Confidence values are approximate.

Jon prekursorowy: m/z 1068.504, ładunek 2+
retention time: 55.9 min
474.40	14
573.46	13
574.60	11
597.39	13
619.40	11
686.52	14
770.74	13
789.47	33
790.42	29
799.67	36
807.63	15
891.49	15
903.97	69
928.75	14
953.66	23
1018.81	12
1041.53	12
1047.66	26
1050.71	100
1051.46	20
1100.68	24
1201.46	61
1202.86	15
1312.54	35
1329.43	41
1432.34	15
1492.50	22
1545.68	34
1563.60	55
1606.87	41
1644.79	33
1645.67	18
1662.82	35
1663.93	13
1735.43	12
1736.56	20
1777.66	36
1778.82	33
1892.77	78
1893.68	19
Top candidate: ETVAENYQTGDELLVDDPK
Chance of being right: 0.99
Modifications: none; Formula: C91H142N22O37; Explained intensity: 64%; Bond coverage: 13 of 18; From protein: Beta-mannosidase B (SAMN02745229_03209, A0A1M6BTM0); Location: 232-250; Measured neutral mass: 2134.993 Da; Stretches of unproven order: E1-T2, A4-E5, G10-E12, P18-K19
Fragment assignments: y4 (474.40), y5 (573.46), y6 (686.52), y7 (799.67), y10 (1100.68), y11 (1201.46), y12 (1329.43), y13 (1492.50), y14 (1606.87), y16^2 (903.97), y17^2 (953.66), b14 (1563.60), b15 (1662.82), b16 (1777.66), b17 (1892.77), b7-H2O (789.47), b14-H2O (1545.68), b15-H2O (1644.79), b15 M+1 (1663.93), b16 M+1 (1778.82), b17 M+1 (1893.68)

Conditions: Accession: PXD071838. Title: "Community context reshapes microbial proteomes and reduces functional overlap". The protease used was trypsin. Frag. method: CID. The fragment scans are low resolution (about ±0.5 m/z).